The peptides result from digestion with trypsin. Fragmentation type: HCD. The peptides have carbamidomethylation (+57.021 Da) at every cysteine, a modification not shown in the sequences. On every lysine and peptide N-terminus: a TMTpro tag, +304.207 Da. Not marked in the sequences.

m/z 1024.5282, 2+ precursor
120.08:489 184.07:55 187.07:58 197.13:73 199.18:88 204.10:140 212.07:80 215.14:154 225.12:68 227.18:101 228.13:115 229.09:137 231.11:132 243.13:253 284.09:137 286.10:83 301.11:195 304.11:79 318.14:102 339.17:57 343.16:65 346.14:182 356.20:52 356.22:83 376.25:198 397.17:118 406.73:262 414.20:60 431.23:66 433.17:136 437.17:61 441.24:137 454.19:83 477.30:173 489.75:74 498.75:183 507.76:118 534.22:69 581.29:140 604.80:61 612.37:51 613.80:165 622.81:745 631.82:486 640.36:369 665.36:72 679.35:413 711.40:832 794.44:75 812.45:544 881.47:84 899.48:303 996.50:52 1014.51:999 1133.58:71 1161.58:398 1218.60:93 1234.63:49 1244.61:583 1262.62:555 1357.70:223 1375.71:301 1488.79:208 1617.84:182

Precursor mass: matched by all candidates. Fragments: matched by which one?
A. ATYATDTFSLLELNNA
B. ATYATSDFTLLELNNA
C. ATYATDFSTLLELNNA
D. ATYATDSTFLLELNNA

The answer is B.

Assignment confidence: secure
Annotation: imm. F = 120.08 | y2-NH3+ = 187.07 | int TL-H2O = 197.13 | int LL-CO = 199.18 | y2+ = 204.10 | int TL = 215.14 | int LE-H2O = 225.12 | int LL = 227.18 | int LN = 228.13 | int NN = 229.09 | int LE = 243.13 | int TSD-H2O = 286.10 | y3-NH3+ = 301.11 | int TSD = 304.11 | y3+ = 318.14 | int LLE = 356.22 | b1+ = 376.25 | y4-NH3+ = 414.20 | y4+ = 431.23 | b2+ = 477.30 | a3+ = 612.37 | b3+ = 640.36 | b4+ = 711.40 | b5-H2O+ = 794.44 | b5+ = 812.45 | b6-H2O+ = 881.47 | b6+ = 899.48 | b7-H2O+ = 996.50 | b7+ = 1014.51 | a8+ = 1133.58 | b8+ = 1161.58 | y11-H2O+ = 1218.60 | a9+ = 1234.63 | b9-H2O+ = 1244.61 | b9+ = 1262.62 | b10-H2O+ = 1357.70 | b10+ = 1375.71 | b11+ = 1488.79 | b12+ = 1617.84